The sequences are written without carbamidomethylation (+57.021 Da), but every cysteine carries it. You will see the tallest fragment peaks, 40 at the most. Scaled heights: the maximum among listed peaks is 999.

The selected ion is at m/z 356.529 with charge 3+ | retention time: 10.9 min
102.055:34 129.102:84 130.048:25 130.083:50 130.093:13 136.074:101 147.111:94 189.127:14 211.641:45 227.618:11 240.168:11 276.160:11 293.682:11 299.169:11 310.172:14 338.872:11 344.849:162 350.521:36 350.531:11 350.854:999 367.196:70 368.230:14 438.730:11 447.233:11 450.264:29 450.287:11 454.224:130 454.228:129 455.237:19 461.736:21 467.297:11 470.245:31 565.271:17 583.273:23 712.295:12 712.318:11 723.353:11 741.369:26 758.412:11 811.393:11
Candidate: KKVEESGYK (0.99)
Modified residues: none
Elemental formula: C47H78N12O16
Calculated monoisotopic mass: 1066.5659 Da
Share of listed intensity explained: 77%
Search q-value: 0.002
Neutral mass: 1066.565 Da
Peak annotations:
y1	147.111
y2	310.172
y3	367.196
y4	454.228
y4^2	227.618
y5	583.273
y6	712.318
y7	811.393
y8^2	470.245
b2^2	129.102
b7	758.412
y1-NH3	130.083
y5-H2O	565.271
y8-NH3^2	461.736
b2-NH3	240.168
b4-H2O	467.297
b5-NH3^2	299.169
b7-NH3	741.369
parent-H2O^3	350.521
parent-NH3^3	350.854
imm. E	102.055
imm. Y	136.074
y4 13C	455.237

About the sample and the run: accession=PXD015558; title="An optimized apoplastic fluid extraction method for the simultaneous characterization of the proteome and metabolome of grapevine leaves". Organism of origin: Vitis vinifera. Sample conditions: material: leaf apoplastic fluid; extract: apoplastic proteins, methanol/ammonium acetate precipitated, in-gel trypsin digest. Proteolysis: trypsin. The data come from TripleTOF 6600.